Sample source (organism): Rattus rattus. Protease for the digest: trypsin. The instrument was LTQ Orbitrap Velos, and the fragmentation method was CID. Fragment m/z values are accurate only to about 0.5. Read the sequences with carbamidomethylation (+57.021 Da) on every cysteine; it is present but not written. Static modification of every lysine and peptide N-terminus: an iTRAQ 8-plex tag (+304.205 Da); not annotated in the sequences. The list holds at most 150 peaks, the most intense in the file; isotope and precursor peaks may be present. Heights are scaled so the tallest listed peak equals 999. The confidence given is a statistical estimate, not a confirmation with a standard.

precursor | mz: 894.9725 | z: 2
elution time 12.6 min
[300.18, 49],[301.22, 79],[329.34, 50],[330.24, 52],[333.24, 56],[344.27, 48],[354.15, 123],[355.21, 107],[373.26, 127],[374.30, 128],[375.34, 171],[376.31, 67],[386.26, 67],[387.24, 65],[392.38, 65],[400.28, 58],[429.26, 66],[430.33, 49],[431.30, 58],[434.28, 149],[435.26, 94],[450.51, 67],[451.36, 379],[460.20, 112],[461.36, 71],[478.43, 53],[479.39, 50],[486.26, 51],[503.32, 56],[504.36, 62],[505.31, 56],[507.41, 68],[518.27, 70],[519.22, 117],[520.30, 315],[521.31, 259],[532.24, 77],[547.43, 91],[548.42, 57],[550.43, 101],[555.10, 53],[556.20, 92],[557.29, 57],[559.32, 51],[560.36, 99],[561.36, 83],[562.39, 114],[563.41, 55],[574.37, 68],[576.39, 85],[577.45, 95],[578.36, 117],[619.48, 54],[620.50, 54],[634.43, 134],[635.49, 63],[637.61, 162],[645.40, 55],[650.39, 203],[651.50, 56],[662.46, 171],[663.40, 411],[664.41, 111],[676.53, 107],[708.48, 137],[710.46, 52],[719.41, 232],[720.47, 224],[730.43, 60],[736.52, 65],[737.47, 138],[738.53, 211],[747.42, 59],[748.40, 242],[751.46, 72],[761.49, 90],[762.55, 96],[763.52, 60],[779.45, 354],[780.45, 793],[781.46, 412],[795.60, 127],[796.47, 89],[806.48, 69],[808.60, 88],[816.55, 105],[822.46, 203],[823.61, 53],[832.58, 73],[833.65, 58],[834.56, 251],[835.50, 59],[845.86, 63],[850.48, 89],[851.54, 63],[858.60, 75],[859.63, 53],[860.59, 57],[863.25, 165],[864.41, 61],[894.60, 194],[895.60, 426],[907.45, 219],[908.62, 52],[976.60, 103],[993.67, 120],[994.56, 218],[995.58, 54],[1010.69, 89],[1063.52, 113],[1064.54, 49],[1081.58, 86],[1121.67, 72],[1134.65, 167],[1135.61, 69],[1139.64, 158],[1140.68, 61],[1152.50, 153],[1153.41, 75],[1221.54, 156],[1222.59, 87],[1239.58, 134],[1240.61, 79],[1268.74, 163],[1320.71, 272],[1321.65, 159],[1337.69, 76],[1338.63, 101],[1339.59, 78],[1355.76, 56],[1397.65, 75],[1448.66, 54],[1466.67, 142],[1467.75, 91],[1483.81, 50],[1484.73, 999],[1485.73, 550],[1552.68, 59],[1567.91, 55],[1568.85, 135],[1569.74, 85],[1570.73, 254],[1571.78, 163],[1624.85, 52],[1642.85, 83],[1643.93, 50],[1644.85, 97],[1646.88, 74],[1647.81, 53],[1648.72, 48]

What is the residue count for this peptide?
11 residues long.

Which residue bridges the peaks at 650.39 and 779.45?
Gap 129.06: glutamate (E), residue mass 129.04.

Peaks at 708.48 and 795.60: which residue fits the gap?
The observed gap, 87.12, agrees with the residue mass of serine (S), 87.03.

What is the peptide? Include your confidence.
SEEEQSSASVK
ID confidence: very high, 99%

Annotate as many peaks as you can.
392.38 = b1, 434.28 = y1-NH3, 451.36 = y1, 503.32 = b2-H2O, 521.31 = b2, 550.43 = y2, 619.48 = y3-H2O, 620.50 = y3-NH3, 637.61 = y3, 650.39 = b3, 651.50 = b3 isotope, 708.48 = y4, 751.46 = a4, 761.49 = b4-H2O, 779.45 = b4, 795.60 = y5, 907.45 = b5, 908.62 = b5 isotope, 994.56 = b6, 995.58 = b6 isotope, 1010.69 = y7, 1063.52 = b7-H2O, 1081.58 = b7, 1121.67 = y8-H2O, 1134.65 = b8-H2O, 1139.64 = y8, 1140.68 = y8 isotope, 1152.50 = b8, 1153.41 = b8 isotope, 1221.54 = b9-H2O, 1239.58 = b9, 1240.61 = b9 isotope, 1268.74 = y9, 1320.71 = b10-H2O, 1338.63 = b10, 1339.59 = b10 isotope, 1397.65 = y10

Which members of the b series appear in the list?
b1, b2, b3, b4, b5, b6, b7, b8, b9 and b10.

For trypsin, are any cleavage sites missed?
Count: 0.